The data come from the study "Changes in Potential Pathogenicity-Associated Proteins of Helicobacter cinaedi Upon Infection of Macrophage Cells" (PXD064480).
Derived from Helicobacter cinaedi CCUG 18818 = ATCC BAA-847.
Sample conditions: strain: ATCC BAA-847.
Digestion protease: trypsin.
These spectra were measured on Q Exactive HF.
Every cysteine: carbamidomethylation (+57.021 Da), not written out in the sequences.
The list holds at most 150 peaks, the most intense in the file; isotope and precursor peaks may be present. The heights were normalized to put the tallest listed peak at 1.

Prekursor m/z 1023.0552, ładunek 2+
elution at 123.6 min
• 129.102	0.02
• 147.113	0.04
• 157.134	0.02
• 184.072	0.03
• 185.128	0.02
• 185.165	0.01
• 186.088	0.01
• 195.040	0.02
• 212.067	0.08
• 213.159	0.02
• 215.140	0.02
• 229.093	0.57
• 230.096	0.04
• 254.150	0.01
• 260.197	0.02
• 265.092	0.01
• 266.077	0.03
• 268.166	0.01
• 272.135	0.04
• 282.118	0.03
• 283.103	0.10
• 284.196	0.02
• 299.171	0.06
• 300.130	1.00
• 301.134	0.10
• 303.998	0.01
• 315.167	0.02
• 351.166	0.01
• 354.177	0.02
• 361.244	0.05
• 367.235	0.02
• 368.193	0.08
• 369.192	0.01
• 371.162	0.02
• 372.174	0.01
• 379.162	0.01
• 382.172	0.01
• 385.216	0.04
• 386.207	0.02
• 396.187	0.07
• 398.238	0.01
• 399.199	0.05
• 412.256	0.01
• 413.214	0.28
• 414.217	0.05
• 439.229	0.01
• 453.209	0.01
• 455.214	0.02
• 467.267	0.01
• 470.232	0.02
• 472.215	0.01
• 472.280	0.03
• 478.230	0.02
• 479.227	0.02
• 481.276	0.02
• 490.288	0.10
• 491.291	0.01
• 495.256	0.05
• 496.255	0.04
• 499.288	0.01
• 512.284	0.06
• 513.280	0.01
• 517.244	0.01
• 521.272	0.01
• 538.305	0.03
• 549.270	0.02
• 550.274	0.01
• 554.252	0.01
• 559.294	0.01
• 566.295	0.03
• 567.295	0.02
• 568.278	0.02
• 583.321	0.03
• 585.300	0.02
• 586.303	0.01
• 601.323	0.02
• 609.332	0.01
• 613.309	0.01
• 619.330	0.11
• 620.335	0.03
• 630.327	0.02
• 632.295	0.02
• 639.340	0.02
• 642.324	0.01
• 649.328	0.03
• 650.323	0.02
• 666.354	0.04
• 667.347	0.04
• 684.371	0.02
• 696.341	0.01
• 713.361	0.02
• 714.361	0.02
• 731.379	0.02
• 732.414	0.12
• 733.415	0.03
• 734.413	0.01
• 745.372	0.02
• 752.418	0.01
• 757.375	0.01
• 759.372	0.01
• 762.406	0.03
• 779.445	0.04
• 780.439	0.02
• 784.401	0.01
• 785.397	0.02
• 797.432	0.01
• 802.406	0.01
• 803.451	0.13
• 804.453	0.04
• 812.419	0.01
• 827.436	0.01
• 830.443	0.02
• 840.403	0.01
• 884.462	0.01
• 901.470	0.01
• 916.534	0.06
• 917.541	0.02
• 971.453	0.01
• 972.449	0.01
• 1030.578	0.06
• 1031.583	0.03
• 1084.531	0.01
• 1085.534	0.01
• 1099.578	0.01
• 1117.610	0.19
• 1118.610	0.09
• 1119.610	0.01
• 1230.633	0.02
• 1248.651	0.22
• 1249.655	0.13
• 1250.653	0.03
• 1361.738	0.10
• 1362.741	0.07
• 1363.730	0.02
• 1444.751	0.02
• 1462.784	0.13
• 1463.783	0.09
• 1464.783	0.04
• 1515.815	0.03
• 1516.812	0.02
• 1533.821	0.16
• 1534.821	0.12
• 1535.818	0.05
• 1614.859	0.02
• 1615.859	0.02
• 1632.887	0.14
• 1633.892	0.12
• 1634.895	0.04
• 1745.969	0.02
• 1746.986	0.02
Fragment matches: b3 (300.130) | b2 (229.093) | b4 (413.214) | y11 (1248.651) | y10 (1117.610) | y14 (1533.821) | y15 (1632.887) | y13 (1462.784) | y11 M+1 (1249.655) | y7 (803.451) | y14 M+1 (1534.821) | y6 (732.414) | y15 M+1 (1633.892) | y5 (619.330) | y4 (490.288) | b3 M+1 (301.134) | y12 (1361.738) | b3-NH3 (283.103) | y13 M+1 (1463.783) | y10 M+1 (1118.610) | b2-NH3 (212.067) | b4-NH3 (396.187) | y12 M+1 (1362.741) | y8 (916.534) | y9 (1030.578) | b5 (512.284) | int NAI (299.171) | y3 (361.244) | b5-NH3 (495.256) | y14 M+2 (1535.818) | b4 M+1 (414.217) | b2 M+1 (230.096) | b7-H2O (666.354) | y15 M+2 (1634.895) | a4 (385.216) | a3 (272.135) | b8-H2O (779.445) | y7 M+1 (804.453) | y1 (147.113) | y13 M+2 (1464.783) | b7-NH3 (667.347) | y6 M+1 (733.415) | b6 (583.321) | y9 M+1 (1031.583) | y11 M+2 (1250.653) | b6-NH3 (566.295) | y5 M+1 (620.335) | b3-H2O (282.118) | y14-H2O (1515.815) | y4-H2O (472.280) | y5-H2O (601.323) | y8 M+1 (917.541) | b7 (684.371) | y16 M+1 (1746.986) | y2 (260.197) | int AIV (284.196) | y14-H2O M+1 (1516.812) | y16 (1745.969) | int IV (213.159) | y1-H2O (129.102) | b6-NH3 M+1 (567.295) | int AI (185.128) | y11-H2O (1230.633) | int AI-CO (157.134) | int TL (215.140) | int SNL (315.167) | y4 M+1 (491.291) | int NAIV (398.238) | int IV-CO (185.165) | y10 M+2 (1119.610) | int NLAL (412.256) | y6 M+2 (734.413) | int LEE (372.174) | int NA (186.088)
Rank 1: NNAIVATLMSNLALEETLK
Confidence: very strong
Modifications: none
Molecular formula: C88H153N23O30S
Calculated mass: 2044.0874 Da
Matched intensity: 81%
Backbone bonds with an ion: 17 of 18
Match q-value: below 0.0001